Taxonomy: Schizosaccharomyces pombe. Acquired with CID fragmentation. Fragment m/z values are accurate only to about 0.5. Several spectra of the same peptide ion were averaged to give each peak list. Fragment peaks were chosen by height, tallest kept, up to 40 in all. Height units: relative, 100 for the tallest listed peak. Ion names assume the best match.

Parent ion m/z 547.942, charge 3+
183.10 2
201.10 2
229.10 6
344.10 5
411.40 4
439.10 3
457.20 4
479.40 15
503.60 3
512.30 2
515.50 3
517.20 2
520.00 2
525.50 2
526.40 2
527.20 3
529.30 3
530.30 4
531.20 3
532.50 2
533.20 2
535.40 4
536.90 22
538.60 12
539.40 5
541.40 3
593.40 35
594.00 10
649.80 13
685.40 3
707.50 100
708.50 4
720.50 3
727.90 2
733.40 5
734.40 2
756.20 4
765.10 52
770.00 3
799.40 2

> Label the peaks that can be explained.
m/z 707.50: y12^2
m/z 765.10: y13^2
m/z 593.40: y10^2
m/z 536.90: y9^2
m/z 479.40: y8^2
m/z 649.80: y11^2
m/z 229.10: b2
m/z 344.10: b3
m/z 733.40: y6
m/z 457.20: b4
m/z 685.40: b6
m/z 201.10: a2
m/z 734.40: y6 iso1

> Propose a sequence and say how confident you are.
IDDLLDSHPNEVFK
Conf.: 0.99

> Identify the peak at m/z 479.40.
You are looking at y8^2 at m/z 479.40, which corresponds to the last 8 residues (SHPNEVFK), charge 2+.

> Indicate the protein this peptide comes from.
Probable nucleolar pre-ribosomal-associated protein 2 (urb2, Q09804), residues 153 to 166.

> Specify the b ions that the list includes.
b2, b3, b4 and b6.